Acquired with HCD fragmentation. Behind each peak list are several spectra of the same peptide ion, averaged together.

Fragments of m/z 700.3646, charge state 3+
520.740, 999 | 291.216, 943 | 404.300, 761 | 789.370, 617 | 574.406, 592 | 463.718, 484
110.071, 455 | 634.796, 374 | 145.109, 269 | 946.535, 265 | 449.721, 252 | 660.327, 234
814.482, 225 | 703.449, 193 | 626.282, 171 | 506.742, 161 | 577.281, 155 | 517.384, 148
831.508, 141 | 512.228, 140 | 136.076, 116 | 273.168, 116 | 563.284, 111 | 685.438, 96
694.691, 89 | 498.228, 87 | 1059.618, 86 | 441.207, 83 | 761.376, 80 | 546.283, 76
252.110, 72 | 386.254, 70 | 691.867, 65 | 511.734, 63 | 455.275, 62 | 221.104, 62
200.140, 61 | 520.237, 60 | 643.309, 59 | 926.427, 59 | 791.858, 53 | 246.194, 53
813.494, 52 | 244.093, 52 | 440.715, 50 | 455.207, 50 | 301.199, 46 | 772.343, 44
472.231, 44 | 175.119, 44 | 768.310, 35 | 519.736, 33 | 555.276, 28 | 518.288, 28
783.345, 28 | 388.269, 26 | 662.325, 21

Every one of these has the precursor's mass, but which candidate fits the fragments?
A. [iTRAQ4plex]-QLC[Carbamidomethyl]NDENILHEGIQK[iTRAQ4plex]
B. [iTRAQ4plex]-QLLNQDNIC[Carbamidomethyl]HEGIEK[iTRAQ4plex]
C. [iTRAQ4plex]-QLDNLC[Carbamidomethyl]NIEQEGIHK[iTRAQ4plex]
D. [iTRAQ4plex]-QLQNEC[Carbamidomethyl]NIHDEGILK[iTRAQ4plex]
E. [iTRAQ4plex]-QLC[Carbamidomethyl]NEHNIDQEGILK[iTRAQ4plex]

E.

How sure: secure
Assigned peaks: 110.071 -> imm. H; 145.109 -> cleaved tag; 244.093 -> internal-NE; 252.110 -> internal-HN; 273.168 -> b1; 291.216 -> y1; 386.254 -> b2; 404.300 -> y2; 455.207 -> b6-NH3²⁺; 463.718 -> b6²⁺; 511.734 -> b7-H2O²⁺; 512.228 -> b7-NH3²⁺; 517.384 -> y3; 518.288 -> a3; 520.740 -> b7²⁺; 546.283 -> b3; 574.406 -> y4; 577.281 -> b8²⁺; 626.282 -> b9-NH3²⁺; 634.796 -> b9²⁺; 660.327 -> b4; 685.438 -> y5-H2O; 694.691 -> parent-NH3³⁺; 703.449 -> y5; 761.376 -> a5; 772.343 -> b5-NH3; 783.345 -> b12-NH3²⁺; 789.370 -> b5; 791.858 -> b12²⁺; 813.494 -> y6-H2O; 814.482 -> y6-NH3; 831.508 -> y6; 926.427 -> b6; 946.535 -> y7; 1059.618 -> y8